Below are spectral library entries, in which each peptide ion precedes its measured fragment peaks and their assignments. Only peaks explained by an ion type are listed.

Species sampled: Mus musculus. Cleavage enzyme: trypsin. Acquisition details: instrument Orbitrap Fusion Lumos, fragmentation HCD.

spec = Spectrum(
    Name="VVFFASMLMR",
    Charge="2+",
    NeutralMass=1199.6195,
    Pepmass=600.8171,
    mzs=np.array([120.080, 171.148, 175.118, 199.143, 219.079, 219.113, 219.149, 247.144, 267.148, 289.133, 295.143, 306.159, 346.212, 366.180, 402.215, 419.245, 437.182, 550.283, 637.316, 708.354, 855.421, 1002.491, 1101.553]),
    intensities=np.array([33, 65, 10, 40, 2, 2, 5, 4, 25, 4, 11, 4, 11, 4, 2, 4, 2, 7, 32, 72, 54, 100, 5]),
    annotation=["immonium F", "a2", "y1", "b2", "internal SM", "internal FA", "internal VF-CO", "internal VF", "internal FF-CO", "y2-NH3", "internal FF", "y2", "b3", "internal FFA", "y3-NH3", "y3", "internal FASM", "y4", "y5", "y6", "y7", "y8", "y9"]
)
Probability: 99%

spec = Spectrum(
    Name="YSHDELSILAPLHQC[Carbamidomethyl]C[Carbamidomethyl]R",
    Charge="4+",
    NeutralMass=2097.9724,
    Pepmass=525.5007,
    mzs=np.array([136.075, 175.119, 380.653, 437.195, 469.171, 485.721, 495.183, 503.189, 521.240, 577.782, 623.239, 632.232, 634.322, 745.316, 760.298, 814.336, 832.347, 873.383, 927.417, 945.433, 970.435]),
    intensities=np.array([17, 6, 41, 9, 5, 100, 8, 7, 53, 36, 23, 16, 7, 11, 34, 30, 23, 9, 9, 8, 23]),
    annotation=["immonium Y", "y1", "y5++", "y6++", "internal SHDE", "y7++", "y3", "b4", "y8++", "y9++", "y4", "b5", "y10++", "b6", "y5", "b7-H2O", "b7", "y6", "b8-H2O", "b8", "y7"]
)
Probability: 99%